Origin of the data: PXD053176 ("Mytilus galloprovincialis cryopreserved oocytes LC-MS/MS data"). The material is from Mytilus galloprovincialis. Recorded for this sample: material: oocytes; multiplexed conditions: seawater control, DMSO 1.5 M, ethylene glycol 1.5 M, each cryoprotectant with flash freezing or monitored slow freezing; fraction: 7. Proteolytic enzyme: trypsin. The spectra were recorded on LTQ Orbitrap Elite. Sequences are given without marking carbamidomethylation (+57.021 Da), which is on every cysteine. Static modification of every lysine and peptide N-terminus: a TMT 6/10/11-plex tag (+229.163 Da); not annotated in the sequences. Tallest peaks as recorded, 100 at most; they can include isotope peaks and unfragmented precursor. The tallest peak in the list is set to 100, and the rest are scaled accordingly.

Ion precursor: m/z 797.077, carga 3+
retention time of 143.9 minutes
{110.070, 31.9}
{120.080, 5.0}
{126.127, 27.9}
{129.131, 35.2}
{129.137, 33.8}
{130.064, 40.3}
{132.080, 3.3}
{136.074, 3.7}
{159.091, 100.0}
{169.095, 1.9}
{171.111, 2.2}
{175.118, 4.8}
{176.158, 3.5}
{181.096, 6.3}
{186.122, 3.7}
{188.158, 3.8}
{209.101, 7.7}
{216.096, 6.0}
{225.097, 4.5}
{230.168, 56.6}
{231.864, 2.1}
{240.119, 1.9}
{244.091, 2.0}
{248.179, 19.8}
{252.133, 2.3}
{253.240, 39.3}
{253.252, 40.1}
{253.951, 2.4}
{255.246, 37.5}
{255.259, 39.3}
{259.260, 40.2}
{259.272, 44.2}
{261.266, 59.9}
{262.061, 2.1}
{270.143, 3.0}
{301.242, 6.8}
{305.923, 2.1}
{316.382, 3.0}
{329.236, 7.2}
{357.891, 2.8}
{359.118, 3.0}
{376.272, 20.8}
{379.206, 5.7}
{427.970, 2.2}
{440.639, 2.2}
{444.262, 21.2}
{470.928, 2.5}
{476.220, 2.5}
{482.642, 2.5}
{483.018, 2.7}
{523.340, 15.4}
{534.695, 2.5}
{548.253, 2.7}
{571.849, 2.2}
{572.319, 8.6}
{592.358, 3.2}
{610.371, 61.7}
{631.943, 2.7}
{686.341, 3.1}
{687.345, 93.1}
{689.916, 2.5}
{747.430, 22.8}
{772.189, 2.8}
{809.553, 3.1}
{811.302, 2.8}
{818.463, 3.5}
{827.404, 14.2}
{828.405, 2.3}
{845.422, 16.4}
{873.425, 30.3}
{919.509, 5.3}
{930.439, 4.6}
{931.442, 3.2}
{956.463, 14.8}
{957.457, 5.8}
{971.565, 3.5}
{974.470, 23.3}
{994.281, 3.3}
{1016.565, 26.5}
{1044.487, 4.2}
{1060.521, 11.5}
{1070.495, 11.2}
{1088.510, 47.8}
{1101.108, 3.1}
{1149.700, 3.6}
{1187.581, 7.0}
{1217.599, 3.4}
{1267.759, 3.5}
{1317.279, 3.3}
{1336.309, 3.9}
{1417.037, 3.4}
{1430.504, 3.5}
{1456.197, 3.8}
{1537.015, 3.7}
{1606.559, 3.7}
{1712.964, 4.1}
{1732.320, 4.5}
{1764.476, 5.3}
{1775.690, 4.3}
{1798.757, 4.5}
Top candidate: VDQDWTNVWPTAHSFK - 0.99
Matched intensity: 57%
Bonds covered: 15 of 15
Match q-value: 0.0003
Order not fixed by the main ion series: none
Labelled peaks: [(110.070, "immonium H"), (120.080, "immonium F"), (126.127, "reporter ion"), (129.131, "reporter ion"), (129.137, "reporter ion"), (159.091, "immonium W"), (209.101, "int AH"), (216.096, "int TN"), (225.097, "int HS"), (230.168, "whole tag"), (244.091, "int DQ"), (252.133, "int PTA-H2O"), (270.143, "int PTA"), (301.242, "a_1+"), (329.236, "b_1+"), (359.118, "int DQD"), (376.272, "y_1+"), (444.262, "b_2+"), (523.340, "y_2+"), (572.319, "b_3+"), (592.358, "y_3-H2O+"), (610.371, "y_3+"), (687.345, "b_4+"), (747.430, "y_4+"), (818.463, "y_5+"), (873.425, "b_5+"), (919.509, "y_6+"), (956.463, "b_6-H2O+"), (974.470, "b_6+"), (1016.565, "y_7+"), (1060.521, "a_7+"), (1070.495, "b_7-H2O+"), (1088.510, "b_7+"), (1187.581, "b_8+")]